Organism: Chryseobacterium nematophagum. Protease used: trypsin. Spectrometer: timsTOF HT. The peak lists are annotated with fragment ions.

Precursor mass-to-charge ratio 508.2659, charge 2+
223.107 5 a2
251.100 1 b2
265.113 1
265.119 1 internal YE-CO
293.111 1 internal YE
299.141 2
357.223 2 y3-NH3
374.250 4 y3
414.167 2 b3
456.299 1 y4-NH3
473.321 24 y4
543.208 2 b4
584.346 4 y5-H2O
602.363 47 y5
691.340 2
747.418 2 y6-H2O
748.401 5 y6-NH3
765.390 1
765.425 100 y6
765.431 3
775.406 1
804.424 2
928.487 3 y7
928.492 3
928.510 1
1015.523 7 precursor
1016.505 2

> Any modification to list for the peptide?
Nope.

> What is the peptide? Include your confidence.
SYYEVAKR [99%]

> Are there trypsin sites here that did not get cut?
After K7; 1 in total.

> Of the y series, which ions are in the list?
y3, y4, y5, y6 and y7.